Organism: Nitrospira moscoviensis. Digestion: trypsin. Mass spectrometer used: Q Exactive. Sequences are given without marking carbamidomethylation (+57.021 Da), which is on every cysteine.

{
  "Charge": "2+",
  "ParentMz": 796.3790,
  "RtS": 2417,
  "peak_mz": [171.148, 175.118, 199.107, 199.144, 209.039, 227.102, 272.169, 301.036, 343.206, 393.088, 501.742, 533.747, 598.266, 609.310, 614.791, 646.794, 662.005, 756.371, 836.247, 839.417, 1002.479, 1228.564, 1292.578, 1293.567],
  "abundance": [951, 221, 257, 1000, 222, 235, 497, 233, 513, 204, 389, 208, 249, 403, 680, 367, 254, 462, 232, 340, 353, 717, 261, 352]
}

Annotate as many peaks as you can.
171.148 → a2
175.118 → y1
199.107 → int. TP
199.144 → b2
227.102 → int. PE
272.169 → y2
343.206 → y3
501.742 → y8-64(2+)
533.747 → y8(2+)
598.266 → y9(2+)
609.310 → y5
614.791 → y10-64(2+)
646.794 → y10(2+)
756.371 → y6
839.417 → y7-64
1002.479 → y8-64
1292.578 → y10

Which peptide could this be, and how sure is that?
VVTPEYM(+15.99)FHEAPR (0.99)

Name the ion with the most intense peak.
Ion b2 is the peak at m/z 199.144: the first 2 residues (VV), charge 1+.